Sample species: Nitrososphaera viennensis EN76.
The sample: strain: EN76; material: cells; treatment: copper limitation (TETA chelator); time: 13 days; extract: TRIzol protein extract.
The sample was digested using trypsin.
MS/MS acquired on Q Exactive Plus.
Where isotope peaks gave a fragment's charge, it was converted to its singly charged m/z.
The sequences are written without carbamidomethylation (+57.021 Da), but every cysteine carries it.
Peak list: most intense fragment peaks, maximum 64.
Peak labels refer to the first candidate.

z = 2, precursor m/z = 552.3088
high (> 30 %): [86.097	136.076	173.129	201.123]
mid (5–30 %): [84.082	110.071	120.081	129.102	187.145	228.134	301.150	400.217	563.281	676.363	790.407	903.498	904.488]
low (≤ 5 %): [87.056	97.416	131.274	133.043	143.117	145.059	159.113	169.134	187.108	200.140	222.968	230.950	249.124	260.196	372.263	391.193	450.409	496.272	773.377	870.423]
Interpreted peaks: 301.150 [y3 +N(-nh3)GK] | 400.217 [y4 +V] | 563.281 [y5 +Y] | 676.363 [y6 +I] | 790.407 [y7 +N] | 903.498 [y8 +I] | 201.123 [b2 +SL] | 129.102 [y1-H2O] | 187.108 [y2-NH3] | 773.377 [y7-NH3] | 173.129 [a2] | 200.140 [int(IN-CO)] | 228.134 [int(IN)] | 84.082 [Imm-K-NH3] | 86.097 [Imm-L/I] | 87.056 [Imm-N] | 136.076 [Imm-Y]
Best hit: SLINIYVN(-nh3)GK
Match confidence: 0.65
Other candidates: -
Precursor neutral mass: 1102.603 Da